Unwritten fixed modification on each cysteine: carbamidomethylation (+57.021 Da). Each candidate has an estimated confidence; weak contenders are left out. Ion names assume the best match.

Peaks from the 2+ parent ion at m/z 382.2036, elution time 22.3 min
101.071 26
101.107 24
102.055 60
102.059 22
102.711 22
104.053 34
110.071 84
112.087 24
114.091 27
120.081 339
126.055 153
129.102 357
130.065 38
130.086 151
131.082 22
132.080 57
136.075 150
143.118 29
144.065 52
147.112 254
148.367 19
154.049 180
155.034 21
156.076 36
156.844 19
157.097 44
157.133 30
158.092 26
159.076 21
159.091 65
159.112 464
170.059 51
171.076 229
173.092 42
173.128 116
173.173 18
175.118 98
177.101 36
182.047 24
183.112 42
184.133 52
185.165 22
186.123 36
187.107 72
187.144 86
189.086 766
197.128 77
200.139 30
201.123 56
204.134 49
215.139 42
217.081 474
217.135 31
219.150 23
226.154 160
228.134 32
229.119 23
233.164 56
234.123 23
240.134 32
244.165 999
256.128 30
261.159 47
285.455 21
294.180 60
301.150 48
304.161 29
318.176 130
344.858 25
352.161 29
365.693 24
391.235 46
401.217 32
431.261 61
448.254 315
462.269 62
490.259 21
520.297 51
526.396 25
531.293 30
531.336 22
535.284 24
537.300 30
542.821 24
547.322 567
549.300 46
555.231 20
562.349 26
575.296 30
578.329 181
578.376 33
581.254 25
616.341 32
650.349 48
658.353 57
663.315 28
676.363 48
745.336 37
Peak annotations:
y1: 147.112
y2: 244.165
y3: 391.235
y4: 448.254
y5: 547.322
y6: 676.363
b2: 217.081
y1-H2O: 129.102
y1-NH3: 130.086
y2-H2O: 226.154
y6-H2O: 658.353
a2: 189.086
VG internal: 157.097
EV-CO internal: 201.123
EV internal: 229.119
VGFP internal: 401.217
Imm-K: 101.107
Imm-E: 102.055
Imm-F: 120.081
Candidate sequences:
1) SEVGFPK (confidence 99%)
Modified residues: none | Monoisotopic mass: 762.3912 Da | Cleavages seen: 6 of 6 | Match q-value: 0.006 | Precursor neutral mass: 762.393 Da

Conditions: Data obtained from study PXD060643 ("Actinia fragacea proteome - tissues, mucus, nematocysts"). Species sampled: Actinia fragacea. Recorded for this sample: extract: SDT buffer protein extract, trypsin digest. Protease for the digest: trypsin. For these measurements the instrument was Q Exactive HF.